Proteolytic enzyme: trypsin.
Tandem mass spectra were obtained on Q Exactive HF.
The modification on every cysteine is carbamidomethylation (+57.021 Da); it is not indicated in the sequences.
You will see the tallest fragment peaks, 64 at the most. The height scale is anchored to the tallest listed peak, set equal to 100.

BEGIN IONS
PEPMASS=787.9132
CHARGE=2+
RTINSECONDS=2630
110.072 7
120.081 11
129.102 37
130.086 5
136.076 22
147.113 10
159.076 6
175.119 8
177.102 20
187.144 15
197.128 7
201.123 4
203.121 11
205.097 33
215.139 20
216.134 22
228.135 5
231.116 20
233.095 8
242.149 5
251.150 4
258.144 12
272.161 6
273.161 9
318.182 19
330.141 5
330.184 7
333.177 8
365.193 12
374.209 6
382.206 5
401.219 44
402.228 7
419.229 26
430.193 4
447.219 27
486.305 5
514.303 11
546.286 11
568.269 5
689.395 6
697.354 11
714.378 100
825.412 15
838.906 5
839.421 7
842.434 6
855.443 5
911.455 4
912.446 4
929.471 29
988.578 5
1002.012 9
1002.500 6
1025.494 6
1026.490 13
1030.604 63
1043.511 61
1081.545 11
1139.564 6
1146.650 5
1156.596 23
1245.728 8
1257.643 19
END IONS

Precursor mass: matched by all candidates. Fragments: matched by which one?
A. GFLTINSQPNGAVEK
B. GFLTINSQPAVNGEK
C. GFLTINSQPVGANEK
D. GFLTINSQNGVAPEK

Pick B, GFLTINSQPAVNGEK. Match counts for b and y ions: 10 for A, 13 for B, 10 for C and 10 for D.

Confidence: 99%
Matched peaks:
120.081,imm. F
129.102,y1-H2O
130.086,y1-NH3
147.113,y1
177.102,a2
187.144,internal LT-CO
197.128,internal LT-H2O
205.097,b2
215.139,internal LT
228.135,internal IN
258.144,y2-H2O
318.182,b3
330.141,internal NSQ
333.177,y3
382.206,internal PAVN
401.219,b4-H2O
419.229,b4
430.193,y4-NH3
447.219,y4
514.303,b5-H2O
546.286,y5
568.269,internal PAVNGE
697.354,y7-NH3
714.378,y7
825.412,y8-NH3
842.434,y8
911.455,y9-H2O
912.446,y9-NH3
929.471,y9
1025.494,y10-H2O
1026.490,y10-NH3
1043.511,y10
1139.564,y11-NH3
1156.596,y11
1257.643,y12